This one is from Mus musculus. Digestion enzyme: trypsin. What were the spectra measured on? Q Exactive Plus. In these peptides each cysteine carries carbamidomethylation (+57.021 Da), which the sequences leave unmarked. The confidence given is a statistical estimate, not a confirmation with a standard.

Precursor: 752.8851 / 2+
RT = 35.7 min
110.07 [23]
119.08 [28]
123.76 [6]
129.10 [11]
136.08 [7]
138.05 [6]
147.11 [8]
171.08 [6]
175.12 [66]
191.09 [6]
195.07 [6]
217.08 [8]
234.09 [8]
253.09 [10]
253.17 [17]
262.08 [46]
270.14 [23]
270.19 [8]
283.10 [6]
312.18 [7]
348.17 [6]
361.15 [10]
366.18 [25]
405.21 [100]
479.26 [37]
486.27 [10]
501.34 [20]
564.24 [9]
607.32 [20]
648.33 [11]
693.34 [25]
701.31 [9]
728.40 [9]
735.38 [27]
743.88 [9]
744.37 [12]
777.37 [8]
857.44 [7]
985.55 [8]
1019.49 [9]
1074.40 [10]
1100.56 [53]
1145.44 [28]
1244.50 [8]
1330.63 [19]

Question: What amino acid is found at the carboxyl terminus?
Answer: Residue: arginine (R).

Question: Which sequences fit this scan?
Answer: LRSELEEKDTER 99%

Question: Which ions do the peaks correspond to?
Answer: 175.12: y1, 405.21: y3, 648.33: y5, 777.37: y6, 1019.49: y8, 270.19: b2, 486.27: b4, 728.40: b6, 857.44: b7, 1100.56: b9, 1330.63: b11, 253.17: b2-NH3, 743.88: precursor-H2O++, 744.37: precursor-NH3++, 217.08: internal SE

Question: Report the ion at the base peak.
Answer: The signal at m/z 405.21 is annotated y3: the last 3 residues (TER), charge 1+.

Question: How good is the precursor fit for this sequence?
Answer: The mass error is +1.8 ppm, as the calculated m/z is 752.8837.

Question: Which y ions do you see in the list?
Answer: y1, y3, y5, y6 and y8.